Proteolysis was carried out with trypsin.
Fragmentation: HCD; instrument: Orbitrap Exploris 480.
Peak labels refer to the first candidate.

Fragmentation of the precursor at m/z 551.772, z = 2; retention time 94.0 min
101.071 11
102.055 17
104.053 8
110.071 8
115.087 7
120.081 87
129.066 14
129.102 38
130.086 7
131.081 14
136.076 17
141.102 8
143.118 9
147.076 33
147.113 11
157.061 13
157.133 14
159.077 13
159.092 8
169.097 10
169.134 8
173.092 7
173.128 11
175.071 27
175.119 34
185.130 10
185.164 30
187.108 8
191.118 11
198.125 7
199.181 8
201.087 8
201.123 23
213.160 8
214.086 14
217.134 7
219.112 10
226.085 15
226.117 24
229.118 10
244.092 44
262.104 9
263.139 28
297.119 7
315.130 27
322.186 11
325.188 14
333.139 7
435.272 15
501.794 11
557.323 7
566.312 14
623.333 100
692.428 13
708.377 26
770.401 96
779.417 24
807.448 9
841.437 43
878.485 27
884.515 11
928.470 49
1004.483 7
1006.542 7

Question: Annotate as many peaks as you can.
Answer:
imm. M: 104.053
imm. F: 120.081
int. SA-CO: 131.081
a2: 147.076
b2-H2O: 157.061
int. SA: 159.077
b2: 175.071
y1: 175.119
int. AF-CO: 191.118
int. AF: 219.112
b3-H2O: 244.092
b3: 262.104
b4-H2O: 315.130
y2: 322.186
b4: 333.139
y3: 435.272
y4: 566.312
y5: 623.333
y6: 770.401
y7: 841.437
y8: 928.470

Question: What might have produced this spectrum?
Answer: SSSAFGMIFR (confidence 0.99)

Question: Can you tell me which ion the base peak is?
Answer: m/z 623.333 = y5; the last 5 residues (GMIFR), charge 1+.

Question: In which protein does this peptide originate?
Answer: Corrinoid adenosyltransferase (cobO, Q1MFF5, Rhizobium johnstonii), residues 58 to 67; the same sequence is also encoded elsewhere (other genes: 5).